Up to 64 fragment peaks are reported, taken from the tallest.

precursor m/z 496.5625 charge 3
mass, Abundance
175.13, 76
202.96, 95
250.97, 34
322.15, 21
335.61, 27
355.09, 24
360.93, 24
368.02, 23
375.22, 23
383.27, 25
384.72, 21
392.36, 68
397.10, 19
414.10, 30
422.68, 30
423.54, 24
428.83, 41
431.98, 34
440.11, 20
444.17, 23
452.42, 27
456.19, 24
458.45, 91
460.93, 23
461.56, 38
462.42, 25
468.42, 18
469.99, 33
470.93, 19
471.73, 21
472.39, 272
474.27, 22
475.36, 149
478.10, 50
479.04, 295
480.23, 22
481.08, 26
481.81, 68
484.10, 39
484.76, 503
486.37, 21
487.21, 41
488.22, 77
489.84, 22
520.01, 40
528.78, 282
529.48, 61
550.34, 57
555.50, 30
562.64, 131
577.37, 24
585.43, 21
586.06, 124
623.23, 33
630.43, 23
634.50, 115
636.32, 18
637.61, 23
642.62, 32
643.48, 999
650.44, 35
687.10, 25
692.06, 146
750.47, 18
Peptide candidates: unknown

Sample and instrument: Sample source (organism): Mus musculus. Sample conditions: strain: 4T1; material: extracellular vesicles; treatment: vehicle (cremophor); time: 72 h; medium: EV-depleted medium with 5% FBS. Instrument = LTQ Orbitrap Elite. Fragment m/z values are accurate only to about 0.5.